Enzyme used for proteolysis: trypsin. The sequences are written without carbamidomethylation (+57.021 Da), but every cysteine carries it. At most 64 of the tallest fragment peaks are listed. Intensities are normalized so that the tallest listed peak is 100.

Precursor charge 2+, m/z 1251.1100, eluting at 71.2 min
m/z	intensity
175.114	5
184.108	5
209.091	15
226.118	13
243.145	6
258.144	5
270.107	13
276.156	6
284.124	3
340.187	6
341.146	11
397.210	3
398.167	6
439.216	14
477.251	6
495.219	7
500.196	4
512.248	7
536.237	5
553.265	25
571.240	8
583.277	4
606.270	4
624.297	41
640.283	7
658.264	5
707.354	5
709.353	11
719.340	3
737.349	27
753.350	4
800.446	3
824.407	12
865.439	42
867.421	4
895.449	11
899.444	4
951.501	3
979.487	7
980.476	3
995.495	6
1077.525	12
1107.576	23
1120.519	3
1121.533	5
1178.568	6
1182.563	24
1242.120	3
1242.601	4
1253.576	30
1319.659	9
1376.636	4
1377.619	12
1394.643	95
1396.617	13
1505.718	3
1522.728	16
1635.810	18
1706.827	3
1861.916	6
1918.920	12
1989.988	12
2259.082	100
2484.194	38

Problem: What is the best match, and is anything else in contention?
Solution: NKPGDAGPELKPDTGEASIANYEK, probability 99%

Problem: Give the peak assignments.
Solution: b2-NH3 (226.118), b2 (243.145), y2-H2O (258.144), int PGD (270.107), y2 (276.156), int GPE (284.124), int PEL (340.187), int PGDA (341.146), int GPEL (397.210), int PGDAG (398.167), y3 (439.216), b5-NH3 (495.219), int PDTGE (500.196), b5 (512.248), y4-NH3 (536.237), y4 (553.265), int PDTGEA (571.240), b6 (583.277), y5 (624.297), y12-H2O^2 (640.283), b8-H2O (719.340), b8 (737.349), y14-NH3^2 (753.350), y7 (824.407), y8 (895.449), b10 (979.487), y19^2 (995.495), b11 (1107.576), y22-NH3^2 (1121.533), y11 (1182.563), p-H2O^2 (1242.120), p-NH3^2 (1242.601), b13 (1319.659), y13-H2O (1376.636), y13-NH3 (1377.619), y13 (1394.643), y14-NH3 (1505.718), y14 (1522.728), y15 (1635.810), y17 (1861.916), y18 (1918.920), y19 (1989.988), y22 (2259.082)

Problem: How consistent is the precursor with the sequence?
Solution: The theoretical value, m/z 1251.1114, yields a relative error of -1.1 ppm.

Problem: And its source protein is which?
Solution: Succinate dehydrogenase [ubiquinone] flavoprotein subunit, mitochondrial (G4LY63), residues 460 to 483.

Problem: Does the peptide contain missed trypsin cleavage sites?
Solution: No missed sites.